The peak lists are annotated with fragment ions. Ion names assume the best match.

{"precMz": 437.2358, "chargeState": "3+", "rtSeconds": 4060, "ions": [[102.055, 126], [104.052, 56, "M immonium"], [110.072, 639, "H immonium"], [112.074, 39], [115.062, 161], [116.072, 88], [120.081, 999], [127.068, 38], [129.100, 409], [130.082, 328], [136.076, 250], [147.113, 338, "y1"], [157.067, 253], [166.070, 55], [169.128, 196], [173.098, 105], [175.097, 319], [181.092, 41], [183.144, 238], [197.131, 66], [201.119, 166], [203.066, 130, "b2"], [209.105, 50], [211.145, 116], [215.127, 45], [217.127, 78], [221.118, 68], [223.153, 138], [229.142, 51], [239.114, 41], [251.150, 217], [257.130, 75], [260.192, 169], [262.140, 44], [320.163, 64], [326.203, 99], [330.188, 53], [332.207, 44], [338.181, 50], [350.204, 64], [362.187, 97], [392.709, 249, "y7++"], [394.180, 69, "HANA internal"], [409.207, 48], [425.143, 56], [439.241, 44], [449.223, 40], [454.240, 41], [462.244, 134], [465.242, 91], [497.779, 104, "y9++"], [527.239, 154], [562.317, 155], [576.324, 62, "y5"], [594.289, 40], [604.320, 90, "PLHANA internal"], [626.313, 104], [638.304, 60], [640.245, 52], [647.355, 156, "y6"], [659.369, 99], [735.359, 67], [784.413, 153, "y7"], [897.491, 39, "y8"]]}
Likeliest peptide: SDIPLHANAMLK
P(correct): 99%
Other possibilities: none
Calculated mass: 1308.6860 Da
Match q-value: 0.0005
Observed mass: 1308.686 Da
Order not fixed by the main ion series: S1-D2, N8-L11

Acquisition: Sampled organism(s): Campylobacter jejuni subsp. jejuni 81116. Experimental condition: strain: 81116; genome: CP000814; material: cells; extract: periplasmic proteins (osmotic shock, TCA precipitation); medium: BHI with 5% fetal bovine serum; time: 16-18 h; setting: microaerobic, 37 °C. The digestion used trypsin. MS/MS acquired on Q Exactive.